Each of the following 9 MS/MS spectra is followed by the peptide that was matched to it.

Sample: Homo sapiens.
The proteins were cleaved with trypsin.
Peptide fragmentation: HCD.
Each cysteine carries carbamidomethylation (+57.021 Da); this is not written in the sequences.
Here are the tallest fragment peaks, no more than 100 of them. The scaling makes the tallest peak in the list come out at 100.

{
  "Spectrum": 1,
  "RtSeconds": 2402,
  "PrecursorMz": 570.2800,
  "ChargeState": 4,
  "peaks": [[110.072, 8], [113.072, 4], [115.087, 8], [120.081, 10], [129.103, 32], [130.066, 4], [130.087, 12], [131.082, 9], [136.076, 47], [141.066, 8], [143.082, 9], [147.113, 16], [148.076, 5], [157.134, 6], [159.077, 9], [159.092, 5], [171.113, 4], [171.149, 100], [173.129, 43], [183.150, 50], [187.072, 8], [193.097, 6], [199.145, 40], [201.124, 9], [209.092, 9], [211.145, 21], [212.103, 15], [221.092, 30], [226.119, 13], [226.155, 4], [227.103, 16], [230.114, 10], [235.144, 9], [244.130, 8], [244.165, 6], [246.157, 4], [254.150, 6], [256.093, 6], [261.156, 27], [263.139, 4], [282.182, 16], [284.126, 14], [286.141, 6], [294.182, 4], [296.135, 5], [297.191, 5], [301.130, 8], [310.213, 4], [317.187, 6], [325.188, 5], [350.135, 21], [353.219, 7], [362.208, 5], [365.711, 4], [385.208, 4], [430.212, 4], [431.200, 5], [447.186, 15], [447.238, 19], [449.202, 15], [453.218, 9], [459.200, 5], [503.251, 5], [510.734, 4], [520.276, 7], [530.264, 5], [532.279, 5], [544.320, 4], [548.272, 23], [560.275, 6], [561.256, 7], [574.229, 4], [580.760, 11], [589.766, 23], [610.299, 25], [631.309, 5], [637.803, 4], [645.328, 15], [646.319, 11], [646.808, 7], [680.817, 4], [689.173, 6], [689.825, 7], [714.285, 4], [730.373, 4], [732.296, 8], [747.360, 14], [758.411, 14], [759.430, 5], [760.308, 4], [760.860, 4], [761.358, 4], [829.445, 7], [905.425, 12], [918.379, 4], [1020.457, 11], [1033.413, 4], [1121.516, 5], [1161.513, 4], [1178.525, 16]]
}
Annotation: y1 (147.11), y2 (261.16), y2^2+ (131.08), y3 (447.24), y4 (610.30), y5 (747.36), y7 (905.43), y7^2+ (453.22), y8 (1020.46), y8^2+ (510.73), y9^2+ (561.26), y10 (1178.53), y10^2+ (589.77), y12^2+ (689.83), y14^2+ (760.86), b2 (199.15), b3 (362.21), b5 (548.27), b6 (645.33), b7 (758.41), b8 (829.45), y1-18 (129.10), y1-17 (130.09), y2-17 (244.13), y3-17 (430.21), y10-18^2+ (580.76), y12-18^2+ (680.82), b5-18 (530.26), a2 (171.15), a5 (520.28), internal-AA-28 (115.09), internal-AS-18 (141.07), internal-AA (143.08), internal-AS (159.08), internal-LG (171.11), internal-SL-28 (173.13), internal-PI-28 (183.15), internal-GE (187.07), internal-YG-28 (193.10), internal-SL (201.12), internal-EP-18 (209.09), internal-PI (211.15), internal-AAS-18 (212.10), internal-YG (221.09), internal-EP (227.10), internal-AAS (230.11), internal-VY-28 (235.14), internal-VY (263.14), internal-PIA (282.18), internal-GEP (284.13), internal-GTH (296.14), internal-HY (301.13), internal-YGE (350.14), internal-PIAA (353.22), internal-YGEP (447.19), internal-VYGE (449.20), internal-GTHY (459.20), imm(H) (110.07), imm(Y) (136.08), imm(W) (159.09), y14^2+ isotope (761.36)
Best match: VVYGEPIAASLGTDGTHYWNK (confidence 90%)
Mods: none
Calculated mass: 2277.1066 Da
Taxon: Homo sapiens

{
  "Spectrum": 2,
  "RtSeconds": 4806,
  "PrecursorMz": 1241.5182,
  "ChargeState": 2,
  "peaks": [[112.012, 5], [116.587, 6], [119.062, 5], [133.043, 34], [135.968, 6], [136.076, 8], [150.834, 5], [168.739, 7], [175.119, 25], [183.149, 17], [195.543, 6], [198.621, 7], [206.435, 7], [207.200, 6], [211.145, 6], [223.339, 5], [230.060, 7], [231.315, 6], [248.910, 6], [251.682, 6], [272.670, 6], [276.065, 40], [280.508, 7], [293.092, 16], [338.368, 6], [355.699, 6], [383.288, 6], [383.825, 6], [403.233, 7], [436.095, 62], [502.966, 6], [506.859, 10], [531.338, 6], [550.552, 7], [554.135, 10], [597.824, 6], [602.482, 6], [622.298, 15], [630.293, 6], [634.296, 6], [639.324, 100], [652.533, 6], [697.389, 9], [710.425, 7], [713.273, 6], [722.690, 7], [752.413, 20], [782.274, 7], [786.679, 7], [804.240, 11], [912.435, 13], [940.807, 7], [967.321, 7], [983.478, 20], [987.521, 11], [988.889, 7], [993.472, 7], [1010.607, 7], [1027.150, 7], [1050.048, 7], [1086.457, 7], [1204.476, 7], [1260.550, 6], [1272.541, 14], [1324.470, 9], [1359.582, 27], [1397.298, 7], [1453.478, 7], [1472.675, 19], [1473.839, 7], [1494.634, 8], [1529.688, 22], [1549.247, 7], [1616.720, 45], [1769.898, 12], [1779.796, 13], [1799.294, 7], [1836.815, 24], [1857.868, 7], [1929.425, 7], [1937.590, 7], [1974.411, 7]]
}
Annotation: y1 (175.12), y5 (639.32), y6 (752.41), y7 (912.44), y8 (983.48), y10 (1272.54), y11 (1359.58), y12 (1472.68), y13 (1529.69), y14 (1616.72), y15 (1779.80), y16 (1836.82), b2 (276.07), b3 (436.10), y5-17 (622.30), a1 (133.04), internal-PL-28 (183.15), internal-PL (211.15), imm(Y) (136.08)
Best match: CDCPLGYSGLSCEACLPGFYR (confidence 99%)
Mods: only the fixed ones
Calculated mass: 2481.0222 Da
Taxon: Homo sapiens

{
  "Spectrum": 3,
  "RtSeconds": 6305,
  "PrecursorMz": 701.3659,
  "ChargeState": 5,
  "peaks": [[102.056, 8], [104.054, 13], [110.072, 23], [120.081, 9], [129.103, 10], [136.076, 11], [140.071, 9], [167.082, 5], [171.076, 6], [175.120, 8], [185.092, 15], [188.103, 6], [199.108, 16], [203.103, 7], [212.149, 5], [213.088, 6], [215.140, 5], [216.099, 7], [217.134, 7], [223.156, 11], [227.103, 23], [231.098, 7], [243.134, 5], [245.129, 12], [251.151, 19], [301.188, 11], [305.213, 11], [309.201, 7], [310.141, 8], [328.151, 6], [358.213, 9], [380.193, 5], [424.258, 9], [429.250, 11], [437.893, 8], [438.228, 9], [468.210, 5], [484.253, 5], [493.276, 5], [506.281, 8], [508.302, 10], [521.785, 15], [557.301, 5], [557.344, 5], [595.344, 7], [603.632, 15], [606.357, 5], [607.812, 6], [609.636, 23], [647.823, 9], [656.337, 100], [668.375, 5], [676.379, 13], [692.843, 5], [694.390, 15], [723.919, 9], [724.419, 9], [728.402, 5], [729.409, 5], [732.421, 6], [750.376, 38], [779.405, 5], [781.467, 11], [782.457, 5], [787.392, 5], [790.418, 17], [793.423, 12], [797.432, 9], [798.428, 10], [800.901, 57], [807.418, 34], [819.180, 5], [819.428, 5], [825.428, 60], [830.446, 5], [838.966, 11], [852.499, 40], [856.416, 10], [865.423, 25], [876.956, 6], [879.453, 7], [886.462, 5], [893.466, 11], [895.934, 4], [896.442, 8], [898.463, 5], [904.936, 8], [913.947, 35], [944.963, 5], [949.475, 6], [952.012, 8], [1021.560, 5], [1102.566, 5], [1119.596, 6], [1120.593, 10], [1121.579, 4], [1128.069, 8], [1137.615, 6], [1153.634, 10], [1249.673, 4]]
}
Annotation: y1 (175.12), y5 (557.30), y7 (787.39), y8 (886.46), y9^2+ (521.79), y11^2+ (607.81), y12^2+ (656.34), y12^3+ (437.89), y14^2+ (750.38), y15^2+ (800.90), y16^2+ (865.42), y17^2+ (913.95), y17^3+ (609.64), y18^2+ (949.48), y21^2+ (1128.07), y25^3+ (893.47), b2 (231.10), b3 (328.15), b4 (484.25), b6 (694.39), b7 (825.43), b10 (1120.59), b15^2+ (838.97), b17^2+ (952.01), y12-17^2+ (647.82), y16-18^2+ (856.42), y17-18^2+ (904.94), b2-18 (213.09), b3-18 (310.14), b6-18 (676.38), b7-18 (807.42), b10-18 (1102.57), b15-17^2+ (830.45), a1 (102.06), a2 (203.10), a7 (797.43), internal-SP-18 (167.08), internal-SP (185.09), internal-TP (199.11), internal-PF-28 (217.13), internal-PE (227.10), internal-PF (245.13), internal-PFL (358.21), internal-PPTK (424.26), internal-PFLA (429.25), internal-PPTKPF (668.38), imm(M) (104.05), imm(F) (120.08), y12^3+ isotope (438.23)
Best match: ETPRPLMPPTKPFLAPETTSPGDRVETPVGER (confidence 99%)
Mods: none
Calculated mass: 3501.7926 Da
Taxon: Homo sapiens

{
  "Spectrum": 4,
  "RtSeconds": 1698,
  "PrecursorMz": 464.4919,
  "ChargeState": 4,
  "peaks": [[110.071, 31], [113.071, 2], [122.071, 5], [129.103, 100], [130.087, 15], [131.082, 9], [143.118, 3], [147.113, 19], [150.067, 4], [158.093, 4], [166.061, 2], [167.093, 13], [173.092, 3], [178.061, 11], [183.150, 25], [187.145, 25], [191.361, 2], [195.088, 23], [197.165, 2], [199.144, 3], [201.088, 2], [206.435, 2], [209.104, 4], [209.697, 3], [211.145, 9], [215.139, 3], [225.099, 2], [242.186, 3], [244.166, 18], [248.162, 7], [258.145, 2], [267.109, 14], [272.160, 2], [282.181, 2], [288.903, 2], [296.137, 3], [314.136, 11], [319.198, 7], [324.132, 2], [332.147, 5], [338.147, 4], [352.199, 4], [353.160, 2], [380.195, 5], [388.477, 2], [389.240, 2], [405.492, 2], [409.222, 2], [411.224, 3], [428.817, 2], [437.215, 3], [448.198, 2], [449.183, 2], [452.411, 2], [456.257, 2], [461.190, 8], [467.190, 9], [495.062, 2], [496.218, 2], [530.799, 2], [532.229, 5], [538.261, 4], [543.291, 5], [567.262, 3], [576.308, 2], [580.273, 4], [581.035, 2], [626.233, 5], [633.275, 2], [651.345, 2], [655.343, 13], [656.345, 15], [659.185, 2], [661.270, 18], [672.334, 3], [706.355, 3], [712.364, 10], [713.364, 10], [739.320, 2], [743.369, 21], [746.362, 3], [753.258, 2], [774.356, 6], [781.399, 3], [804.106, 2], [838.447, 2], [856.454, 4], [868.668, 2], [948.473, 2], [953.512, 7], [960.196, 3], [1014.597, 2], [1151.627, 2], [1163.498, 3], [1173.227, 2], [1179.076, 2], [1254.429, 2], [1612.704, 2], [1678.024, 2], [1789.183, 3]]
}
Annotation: y1 (147.11), y2 (248.16), y3 (319.20), y4 (456.26), y5 (543.29), y6 (672.33), y7 (743.37), y8 (856.45), y9 (953.51), b2 (195.09), b3 (332.15), b4 (461.19), b5 (532.23), b6 (661.27), b7 (774.36), y1-18 (129.10), y1-17 (130.09), y8-18 (838.45), b3-18 (314.14), a2 (167.09), a6 (633.28), a7 (746.36), internal-PLA (282.18), internal-SHA (296.14), internal-HEA (338.15), internal-PLAQ[Deamidated] (411.22), internal-HEAE (467.19), imm(H) (110.07)
Best match: GHHEAEIKPLAQ[Deamidated]SHATK (confidence 99%)
Mods: deamidation on Q12
Calculated mass: 1853.9384 Da
Taxon: Homo sapiens

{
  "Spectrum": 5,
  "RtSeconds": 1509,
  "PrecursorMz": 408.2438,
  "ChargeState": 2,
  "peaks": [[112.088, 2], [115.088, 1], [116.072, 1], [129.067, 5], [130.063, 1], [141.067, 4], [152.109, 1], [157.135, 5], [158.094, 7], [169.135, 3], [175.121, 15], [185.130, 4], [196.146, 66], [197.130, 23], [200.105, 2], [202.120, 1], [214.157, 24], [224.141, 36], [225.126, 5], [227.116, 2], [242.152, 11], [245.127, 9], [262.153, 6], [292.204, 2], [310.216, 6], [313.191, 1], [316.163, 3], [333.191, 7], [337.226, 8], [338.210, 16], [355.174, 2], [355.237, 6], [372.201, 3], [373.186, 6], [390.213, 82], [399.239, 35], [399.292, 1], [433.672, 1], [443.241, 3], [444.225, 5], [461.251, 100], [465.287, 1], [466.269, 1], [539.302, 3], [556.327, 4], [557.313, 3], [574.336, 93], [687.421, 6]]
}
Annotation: y1 (175.12), y2 (262.15), y3 (333.19), y4 (390.21), y5 (461.25), y6 (574.34), y7 (687.42), b2 (242.15), b3 (355.24), y1-17 (158.09), y2-17 (245.13), y3-17 (316.16), y4-18 (372.20), y4-17 (373.19), y5-18 (443.24), y5-17 (444.23), y6-18 (556.33), y6-17 (557.31), b2-18 (224.14), b2-17 (225.13), b3-18 (337.23), b3-17 (338.21), b5-18 (465.29), b5-17 (466.27), a2 (214.16), p-18^2+ (399.24), internal-AG (129.07), internal-LA-28 (157.14), internal-LA (185.13), internal-AGA (200.11), internal-LAGA (313.19), imm(R-17) (112.09)
Best match: QLLAGASR (confidence 99%)
Mods: none
Calculated mass: 814.4661 Da
Taxon: Homo sapiens

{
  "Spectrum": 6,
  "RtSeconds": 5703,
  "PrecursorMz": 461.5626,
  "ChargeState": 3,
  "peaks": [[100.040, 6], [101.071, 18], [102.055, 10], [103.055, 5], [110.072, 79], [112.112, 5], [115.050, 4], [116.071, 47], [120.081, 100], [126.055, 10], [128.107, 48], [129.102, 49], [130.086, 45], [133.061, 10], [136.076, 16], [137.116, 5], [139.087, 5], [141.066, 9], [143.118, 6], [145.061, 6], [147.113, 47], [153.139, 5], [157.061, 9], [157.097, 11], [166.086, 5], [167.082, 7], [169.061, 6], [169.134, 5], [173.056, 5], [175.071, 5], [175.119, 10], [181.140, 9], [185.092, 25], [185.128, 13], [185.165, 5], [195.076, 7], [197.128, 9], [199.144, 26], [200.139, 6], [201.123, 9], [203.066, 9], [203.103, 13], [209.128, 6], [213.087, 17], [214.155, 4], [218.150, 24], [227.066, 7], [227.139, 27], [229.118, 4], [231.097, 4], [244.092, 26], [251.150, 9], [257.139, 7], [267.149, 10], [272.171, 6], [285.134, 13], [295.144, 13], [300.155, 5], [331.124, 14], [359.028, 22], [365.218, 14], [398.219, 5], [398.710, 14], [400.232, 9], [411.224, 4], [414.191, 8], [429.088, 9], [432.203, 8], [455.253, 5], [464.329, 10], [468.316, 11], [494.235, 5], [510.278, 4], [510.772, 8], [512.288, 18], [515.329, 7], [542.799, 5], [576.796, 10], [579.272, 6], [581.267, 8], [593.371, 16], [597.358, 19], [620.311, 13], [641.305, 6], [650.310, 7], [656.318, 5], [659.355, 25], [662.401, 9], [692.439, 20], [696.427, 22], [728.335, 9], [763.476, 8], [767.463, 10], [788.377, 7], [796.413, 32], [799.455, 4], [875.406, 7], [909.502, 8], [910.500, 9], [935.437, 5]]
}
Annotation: y1 (147.11), y2 (218.15), y3 (365.22), y4 (512.29), y5 (659.36), y6 (796.41), y6^2+ (398.71), y7 (909.50), y7^2+ (455.25), y9^2+ (576.80), y10^2+ (620.31), b2 (231.10), y1-18 (129.10), y1-17 (130.09), y2-18 (200.14), y2-17 (201.12), y8-17^2+ (510.77), b2-18 (213.09), a1 (116.07), a2 (203.10), internal-SDQ (331.12), internal-IHF (398.22), internal-HFF (432.20), internal-DQIH (494.24), internal-HFFF (579.27), imm(Q) (101.07), imm(H) (110.07), imm(F) (120.08), y7 isotope (910.50)
Best match: [Acetyl]-TSDQIHFFFAK (confidence 99%)
Mods: acetylation on the N-terminus
Calculated mass: 1381.6667 Da
Taxon: Homo sapiens

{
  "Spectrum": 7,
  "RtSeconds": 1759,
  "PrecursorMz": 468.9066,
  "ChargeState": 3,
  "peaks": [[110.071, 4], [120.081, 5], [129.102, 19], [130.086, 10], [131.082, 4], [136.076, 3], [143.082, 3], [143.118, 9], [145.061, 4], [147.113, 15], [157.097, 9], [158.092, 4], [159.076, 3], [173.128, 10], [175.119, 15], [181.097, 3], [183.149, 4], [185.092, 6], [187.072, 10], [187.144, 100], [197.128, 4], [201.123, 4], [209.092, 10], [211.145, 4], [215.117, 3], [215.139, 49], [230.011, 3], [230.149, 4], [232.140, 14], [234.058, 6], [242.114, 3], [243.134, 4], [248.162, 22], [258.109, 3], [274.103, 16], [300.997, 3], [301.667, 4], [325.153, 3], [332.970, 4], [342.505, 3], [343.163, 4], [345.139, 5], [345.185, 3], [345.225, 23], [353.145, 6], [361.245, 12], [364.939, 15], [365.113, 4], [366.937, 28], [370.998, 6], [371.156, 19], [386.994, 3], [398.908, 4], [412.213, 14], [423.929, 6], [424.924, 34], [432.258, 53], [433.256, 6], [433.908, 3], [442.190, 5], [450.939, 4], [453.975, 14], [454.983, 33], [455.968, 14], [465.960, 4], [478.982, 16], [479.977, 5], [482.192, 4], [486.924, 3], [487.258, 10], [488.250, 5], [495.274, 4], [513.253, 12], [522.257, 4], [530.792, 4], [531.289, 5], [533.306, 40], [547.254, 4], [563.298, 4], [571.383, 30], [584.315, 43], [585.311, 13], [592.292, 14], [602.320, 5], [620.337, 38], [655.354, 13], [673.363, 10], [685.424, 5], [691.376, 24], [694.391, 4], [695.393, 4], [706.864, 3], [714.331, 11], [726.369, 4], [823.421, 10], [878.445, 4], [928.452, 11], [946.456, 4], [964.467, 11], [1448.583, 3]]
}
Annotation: y1 (175.12), y2 (232.14), y3 (345.23), y4 (432.26), y5 (533.31), y6 (620.34), y7 (691.38), y10 (964.47), b2 (215.14), b7 (714.33), y1-17 (158.09), y2-17 (215.12), y6-18 (602.32), y6-18^2+ (301.67), y7-18 (673.36), y10-18 (946.46), y11-18^2+ (522.26), b2-18 (197.13), a2 (187.14), internal-PSG (242.11), internal-GEA (258.11), internal-SGE (274.10), internal-SGEA (345.14), internal-EPSG (371.16), internal-PSGEA (442.19)
Best match: TLEPSGEASTSLGR (confidence 99%)
Mods: none
Calculated mass: 1403.6892 Da
Taxon: Homo sapiens

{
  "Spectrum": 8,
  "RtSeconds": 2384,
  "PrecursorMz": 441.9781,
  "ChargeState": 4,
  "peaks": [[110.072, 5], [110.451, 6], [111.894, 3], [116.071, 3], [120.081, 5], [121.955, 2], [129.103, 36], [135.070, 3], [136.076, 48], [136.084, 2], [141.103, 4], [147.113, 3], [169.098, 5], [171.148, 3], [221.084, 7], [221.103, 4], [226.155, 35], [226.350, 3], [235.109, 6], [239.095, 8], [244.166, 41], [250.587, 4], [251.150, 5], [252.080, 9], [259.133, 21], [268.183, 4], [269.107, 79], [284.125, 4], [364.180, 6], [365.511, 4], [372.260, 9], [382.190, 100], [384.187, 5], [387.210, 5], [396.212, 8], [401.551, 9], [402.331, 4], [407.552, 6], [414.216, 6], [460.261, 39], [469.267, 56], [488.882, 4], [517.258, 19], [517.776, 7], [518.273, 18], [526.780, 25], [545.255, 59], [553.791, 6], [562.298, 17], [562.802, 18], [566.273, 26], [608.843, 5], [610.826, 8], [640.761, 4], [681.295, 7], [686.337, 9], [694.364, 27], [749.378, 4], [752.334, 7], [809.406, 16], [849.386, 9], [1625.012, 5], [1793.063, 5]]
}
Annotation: y1 (147.11), y2 (244.17), y3 (372.26), y7^2+ (469.27), y8^2+ (526.78), y9^2+ (562.30), y10^2+ (610.83), y10^3+ (407.55), b2 (269.11), b3 (382.19), b4 (545.26), b9^2+ (566.27), y1-18 (129.10), y2-18 (226.16), y7-18^2+ (460.26), y8-18^2+ (517.78), y9-17^2+ (553.79), b3-18 (364.18), a4 (517.26), internal-PA-28 (141.10), internal-PA (169.10), internal-HL (251.15), internal-PAD (284.13), internal-HLY (414.22), imm(H) (110.07), imm(F) (120.08), imm(Y) (136.08), y9^2+ isotope (562.80)
Best match: MHLYPADFRFDKPK (confidence 99%)
Mods: none
Calculated mass: 1763.8817 Da
Taxon: Homo sapiens

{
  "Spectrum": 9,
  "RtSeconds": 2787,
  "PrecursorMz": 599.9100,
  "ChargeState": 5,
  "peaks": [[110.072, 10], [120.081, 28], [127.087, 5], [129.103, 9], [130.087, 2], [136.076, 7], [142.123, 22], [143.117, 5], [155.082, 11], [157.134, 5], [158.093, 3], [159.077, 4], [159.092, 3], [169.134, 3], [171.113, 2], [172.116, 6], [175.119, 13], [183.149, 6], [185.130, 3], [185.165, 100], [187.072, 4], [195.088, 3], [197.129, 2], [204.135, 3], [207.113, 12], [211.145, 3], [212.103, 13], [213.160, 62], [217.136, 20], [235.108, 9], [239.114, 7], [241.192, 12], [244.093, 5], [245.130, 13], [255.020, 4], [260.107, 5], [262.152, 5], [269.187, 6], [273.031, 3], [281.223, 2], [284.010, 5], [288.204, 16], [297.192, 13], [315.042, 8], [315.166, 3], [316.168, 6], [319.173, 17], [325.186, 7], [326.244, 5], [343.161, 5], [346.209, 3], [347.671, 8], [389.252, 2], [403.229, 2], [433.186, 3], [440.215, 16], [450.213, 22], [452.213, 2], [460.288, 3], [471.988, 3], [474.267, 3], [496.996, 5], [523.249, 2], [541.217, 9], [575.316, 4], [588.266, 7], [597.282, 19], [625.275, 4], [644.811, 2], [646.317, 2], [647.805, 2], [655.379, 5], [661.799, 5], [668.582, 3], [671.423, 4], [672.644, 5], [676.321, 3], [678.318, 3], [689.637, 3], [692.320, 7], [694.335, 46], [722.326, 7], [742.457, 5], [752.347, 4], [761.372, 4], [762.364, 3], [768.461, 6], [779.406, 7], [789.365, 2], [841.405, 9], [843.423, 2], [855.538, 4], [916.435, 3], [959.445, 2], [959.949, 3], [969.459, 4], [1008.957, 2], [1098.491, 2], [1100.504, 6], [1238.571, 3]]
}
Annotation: y1 (175.12), y2 (262.15), y3 (319.17), y4 (450.21), y5 (597.28), y6 (694.34), y6^2+ (347.67), y7 (841.41), y8 (969.46), y9 (1100.50), y18^3+ (672.64), b2 (213.16), b7 (655.38), b8 (768.46), y1-17 (158.09), y4-17 (433.19), y6-18 (676.32), a2 (185.17), internal-PG-28 (127.09), internal-GI-28 (143.12), internal-PG (155.08), internal-DA-28 (159.08), internal-GI (171.11), internal-LP-28 (183.15), internal-DA (187.07), internal-LP (211.15), internal-PGG (212.10), internal-FP-28 (217.14), internal-TH (239.11), internal-FP (245.13), internal-MQ (260.11), internal-LPGG (325.19), internal-LVL (326.24), internal-GGID (343.16), internal-PGGID (440.22), imm(H) (110.07), imm(F) (120.08)
Best match: VLDAAGKLVLPGGIDTHTHMQFPFMGSR (confidence 99%)
Mods: none
Calculated mass: 2994.5208 Da
Taxon: Homo sapiens